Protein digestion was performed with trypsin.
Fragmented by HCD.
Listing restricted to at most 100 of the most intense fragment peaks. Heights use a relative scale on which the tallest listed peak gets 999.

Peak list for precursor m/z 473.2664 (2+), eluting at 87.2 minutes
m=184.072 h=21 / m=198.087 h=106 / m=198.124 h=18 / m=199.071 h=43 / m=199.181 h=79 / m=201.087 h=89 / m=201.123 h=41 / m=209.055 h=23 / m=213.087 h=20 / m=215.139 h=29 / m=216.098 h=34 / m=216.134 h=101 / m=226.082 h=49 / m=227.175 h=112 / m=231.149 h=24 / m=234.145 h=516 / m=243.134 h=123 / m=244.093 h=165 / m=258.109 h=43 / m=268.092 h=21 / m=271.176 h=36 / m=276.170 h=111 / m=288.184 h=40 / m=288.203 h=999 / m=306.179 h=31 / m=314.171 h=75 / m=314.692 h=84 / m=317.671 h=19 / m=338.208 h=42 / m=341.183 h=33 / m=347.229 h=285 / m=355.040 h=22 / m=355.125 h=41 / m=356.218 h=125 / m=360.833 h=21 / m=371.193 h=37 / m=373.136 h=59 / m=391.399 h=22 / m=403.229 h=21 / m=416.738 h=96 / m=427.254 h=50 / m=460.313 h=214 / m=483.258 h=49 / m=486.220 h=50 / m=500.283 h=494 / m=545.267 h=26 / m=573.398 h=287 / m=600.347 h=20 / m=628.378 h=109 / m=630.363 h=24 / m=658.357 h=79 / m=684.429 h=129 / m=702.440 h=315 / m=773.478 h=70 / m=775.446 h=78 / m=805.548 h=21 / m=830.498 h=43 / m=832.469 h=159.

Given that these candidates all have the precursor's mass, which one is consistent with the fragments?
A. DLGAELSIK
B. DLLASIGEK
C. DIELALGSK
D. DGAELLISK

Answer: D

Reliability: confident, 99%
Peak assignments:
216.098,a3
216.134,y2-H2O
226.082,b3-H2O
234.145,y2
244.093,b3
258.109,GAE internal
314.171,AEL internal
338.208,ELL-H2O internal
347.229,y3
355.125,b4-H2O
356.218,ELL internal
371.193,GAEL internal
373.136,b4
427.254,AELL internal
460.313,y4
486.220,b5
573.398,y5
684.429,y6-H2O
702.440,y6
773.478,y7
830.498,y8
Probably co-isolated: LGFKPDLR (2+, m/z 473.28): y2 288.203, y3 403.229, y4 500.283, y5 628.378, b6 658.357, y6 775.446, y7 832.469